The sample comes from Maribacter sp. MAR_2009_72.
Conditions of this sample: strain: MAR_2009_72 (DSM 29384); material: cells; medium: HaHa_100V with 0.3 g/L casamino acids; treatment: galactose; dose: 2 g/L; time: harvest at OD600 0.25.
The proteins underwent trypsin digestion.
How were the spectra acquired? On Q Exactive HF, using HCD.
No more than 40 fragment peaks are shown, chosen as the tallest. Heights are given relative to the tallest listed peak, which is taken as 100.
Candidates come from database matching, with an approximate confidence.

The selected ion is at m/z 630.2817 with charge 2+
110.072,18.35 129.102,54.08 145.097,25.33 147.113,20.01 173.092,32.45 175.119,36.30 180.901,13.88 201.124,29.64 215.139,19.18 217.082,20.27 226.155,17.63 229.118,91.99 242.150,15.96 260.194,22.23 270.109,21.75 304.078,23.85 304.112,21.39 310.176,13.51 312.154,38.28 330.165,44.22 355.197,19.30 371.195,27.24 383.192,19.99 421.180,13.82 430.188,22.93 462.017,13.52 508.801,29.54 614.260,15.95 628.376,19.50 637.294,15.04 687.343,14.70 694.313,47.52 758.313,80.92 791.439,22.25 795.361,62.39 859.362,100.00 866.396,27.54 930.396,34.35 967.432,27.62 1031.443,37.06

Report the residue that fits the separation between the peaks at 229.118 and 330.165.
The difference is 101.047, which corresponds to threonine (T), residue mass 101.048.

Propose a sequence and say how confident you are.
IDTATGSYM[+15.9949]ER (confidence 99%)

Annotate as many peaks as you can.
145.097 TA-CO internal; 173.092 TA internal; 175.119 y1; 201.124 a2; 217.082 DT internal; 229.118 b2; 312.154 b3-H2O; 330.165 b3; 383.192 b4-H2O; 421.180 y7-H2O^2+; 430.188 y7^2+; 614.260 y4; 637.294 y5-CH4SO; 694.313 y6-CH4SO; 758.313 y6; 795.361 y7-CH4SO; 859.362 y7; 866.396 y8-CH4SO; 930.396 y8; 1031.443 y9

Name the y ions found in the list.
y1, y4, y6, y7, y8 and y9.

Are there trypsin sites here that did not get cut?
Zero missed sites.